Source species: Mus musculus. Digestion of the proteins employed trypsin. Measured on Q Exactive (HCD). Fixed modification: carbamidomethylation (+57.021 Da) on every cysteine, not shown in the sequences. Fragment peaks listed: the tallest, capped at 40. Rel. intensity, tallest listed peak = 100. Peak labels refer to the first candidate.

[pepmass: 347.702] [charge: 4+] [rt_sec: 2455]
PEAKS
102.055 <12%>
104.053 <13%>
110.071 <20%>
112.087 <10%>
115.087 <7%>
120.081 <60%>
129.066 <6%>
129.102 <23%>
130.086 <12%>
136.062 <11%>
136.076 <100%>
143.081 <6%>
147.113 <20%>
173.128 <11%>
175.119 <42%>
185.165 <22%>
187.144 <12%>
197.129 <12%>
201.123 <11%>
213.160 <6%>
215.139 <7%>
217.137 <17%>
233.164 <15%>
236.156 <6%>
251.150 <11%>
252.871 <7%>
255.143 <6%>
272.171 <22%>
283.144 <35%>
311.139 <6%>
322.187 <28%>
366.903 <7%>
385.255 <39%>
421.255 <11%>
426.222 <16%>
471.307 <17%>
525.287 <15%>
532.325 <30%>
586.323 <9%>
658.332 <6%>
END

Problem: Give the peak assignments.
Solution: 102.055 imm E; 110.071 imm H; 112.087 imm R-NH3; 175.119 y1+; 251.150 b2+; 322.187 b3+; 421.255 b4+; 426.222 y3+; 525.287 y4+

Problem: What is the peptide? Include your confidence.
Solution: LHAVVETLVNHR (confidence 99%)